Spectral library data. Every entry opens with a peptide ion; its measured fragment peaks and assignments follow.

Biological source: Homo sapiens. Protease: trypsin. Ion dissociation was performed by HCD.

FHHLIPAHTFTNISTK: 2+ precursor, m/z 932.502
<peaks>
110.072[583] "Imm-H",
129.103[47] "y1-H2O",
166.062[54],
178.135[128],
202.110[39],
212.120[165],
223.157[212] "int HL-CO",
233.143[38],
248.162[46] "y2",
251.152[746] "int HL",
257.116[41],
257.141[64] "a2",
261.136[32],
268.109[218],
275.127[132] "int HH",
279.147[309],
285.111[99],
285.137[1000] "b2",
303.122[134],
318.231[40],
335.194[197] "y3",
346.226[937],
359.165[32],
364.237[267] "int HLI",
370.202[159],
380.209[34],
387.160[114],
392.232[164],
398.197[58],
404.186[856] "b3-H2O",
416.206[582],
422.196[651] "b3",
426.212[35],
490.255[36],
500.254[33],
507.287[147] "a4",
511.283[49],
517.272[42] "b4-H2O",
529.292[124],
535.281[411] "b4",
539.302[38],
551.978[34],
613.327[61],
620.371[210] "a5",
630.352[51] "b5-H2O",
637.314[42],
648.367[413] "b5",
655.328[36] "int PAHTFT",
663.363[113] "y6",
664.375[41],
689.852[35],
751.341[35],
769.364[48],
810.444[50] "y7",
854.474[37],
882.456[196],
911.484[55] "y8",
969.484[46],
991.867[34],
1048.540[47] "y9",
1198.624[71] "y11-H2O",
1216.640[719] "y11",
1329.734[134] "y12",
1333.770[40]
</peaks>
Confidence in the match: confident

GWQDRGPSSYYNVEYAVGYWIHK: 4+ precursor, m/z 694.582
<peaks>
101.072[100] "Imm-Q",
102.056[80] "Imm-E",
110.072[137] "Imm-H",
120.081[165],
129.103[80] "y1-H2O",
130.065[131],
130.087[40] "y1-NH3",
132.081[434],
136.076[1000] "Imm-Y",
147.113[119] "y1",
157.134[81],
159.092[228] "Imm-W",
185.129[92],
186.124[111] "int NV-CO",
187.087[267],
214.119[72] "int NV",
216.114[447] "a2",
223.109[38],
229.119[79] "int VE",
235.109[67] "int YA",
244.095[35] "int QD",
244.108[356] "b2",
251.151[38] "int IH",
266.162[119] "y2-H2O",
278.114[158] "int YN",
284.172[275] "y2",
343.162[83] "int NVE",
397.257[89] "y3",
402.215[70] "y6 2+",
450.247[37],
451.749[77] "y7 2+",
568.798[40] "y9 2+",
575.751[38],
583.336[164] "y4",
584.755[108],
634.289[69],
657.314[77],
689.804[36],
690.300[37],
698.807[68],
746.400[106] "y5",
803.420[684] "y6",
834.447[67],
884.399[78] "b8",
891.392[168],
902.490[385] "y7",
903.944[86],
953.423[74] "b9-H2O",
971.430[148] "b9",
973.528[313] "y8",
1054.462[83],
1060.621[36],
1106.502[38] "a10",
1134.499[142] "b10",
1136.592[326] "y9",
1160.575[67],
1161.587[68],
1168.501[119],
1247.634[55] "y10-H2O",
1265.634[249] "y10",
1267.589[35],
1268.561[35],
1364.706[69] "y11",
1396.615[73]
</peaks>
Confidence in the match: confident